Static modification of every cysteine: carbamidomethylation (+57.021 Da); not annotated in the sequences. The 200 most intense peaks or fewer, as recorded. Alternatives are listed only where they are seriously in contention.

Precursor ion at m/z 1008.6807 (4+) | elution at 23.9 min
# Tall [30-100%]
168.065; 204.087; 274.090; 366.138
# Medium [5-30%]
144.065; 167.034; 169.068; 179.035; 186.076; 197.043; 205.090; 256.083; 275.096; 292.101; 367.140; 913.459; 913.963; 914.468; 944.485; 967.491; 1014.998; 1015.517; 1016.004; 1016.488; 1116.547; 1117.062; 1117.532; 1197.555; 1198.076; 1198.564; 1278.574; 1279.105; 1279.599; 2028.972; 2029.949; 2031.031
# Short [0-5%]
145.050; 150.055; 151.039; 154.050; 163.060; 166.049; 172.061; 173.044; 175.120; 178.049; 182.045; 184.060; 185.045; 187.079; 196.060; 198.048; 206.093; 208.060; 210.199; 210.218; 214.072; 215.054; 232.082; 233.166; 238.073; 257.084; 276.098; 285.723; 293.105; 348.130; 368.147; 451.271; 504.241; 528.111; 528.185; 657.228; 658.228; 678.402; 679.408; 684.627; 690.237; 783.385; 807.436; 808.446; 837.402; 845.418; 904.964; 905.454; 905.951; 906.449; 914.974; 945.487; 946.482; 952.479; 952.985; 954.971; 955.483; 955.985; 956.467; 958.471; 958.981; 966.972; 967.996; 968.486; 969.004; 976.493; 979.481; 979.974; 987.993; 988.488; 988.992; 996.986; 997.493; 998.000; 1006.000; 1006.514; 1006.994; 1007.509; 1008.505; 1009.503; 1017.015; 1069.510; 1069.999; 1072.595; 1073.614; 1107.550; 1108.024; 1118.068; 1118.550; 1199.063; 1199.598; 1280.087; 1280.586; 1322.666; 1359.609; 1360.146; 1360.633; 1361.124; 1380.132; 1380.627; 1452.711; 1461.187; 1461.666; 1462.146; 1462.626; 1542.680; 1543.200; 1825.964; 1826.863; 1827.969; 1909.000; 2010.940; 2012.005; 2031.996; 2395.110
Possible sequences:
#1 FLN[Glycan:HexNAc4Hex5NeuAc2]ESYKHEQVYIR picked at isotope +1 [90%]
Modifications: an N-glycan of composition HexNAc4Hex5NeuAc2 on N3; Share of listed intensity explained: 61%; Cleavages seen: 7 of 13; Protein match: Prostatic acid phosphatase (ACP3, P15309); Location: 92-105; Precursor neutral mass: 4030.694 Da (M+1 peak); Residues the ladder does not order: F1-E4, S5-Y6, Q10-V11, Y12-I13
Fragment annotation: HexNAc fragment (144.065) | HexNAc-2H2O (168.065) | HexNAc-2H2O+i (169.068) | y1 (175.120) | HexNAc-H2O (186.076) | HexNAc-H2O+i (187.079) | HexNAc (204.087) | HexNAc+i (205.090) | HexNAc+2i (206.093) | NeuAc-H2O (274.090) | NeuAc-H2O+i (275.096) | NeuAc-H2O+2i (276.098) | NeuAc (292.101) | NeuAc+i (293.105) | HexHexNAc (366.138) | HexHexNAc+i (367.140) | HexHexNAc+2i (368.147) | y3 (451.271) | Hex2HexNAc (528.185) | HexHexNAcNeuAc (657.228) | HexHexNAcNeuAc+i (658.228) | y5 (678.402) | y5+i (679.408) | y6 (807.436) | y6+i (808.446) | Y0^2 (913.459) | Y0^2+i (913.963) | Y0^2+2i (914.468) | Y0^2+3i (914.974) | y7 (944.485) | y7+i (945.487) | Y1^2 (1014.998) | y8 (1072.595) | Y2^2 (1116.547) | Y3^2 (1197.555) | Y4^2 (1278.574) | y10 (1322.666) | Y5^2 (1359.609) | Y1 (2028.972)

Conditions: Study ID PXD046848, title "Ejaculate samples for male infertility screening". Source organism: Homo sapiens. Experimental condition: material: seminal plasma; clinical group: healthy normozoospermic fertile. The protease used was trypsin. Acquisition instrument: Q Exactive HF.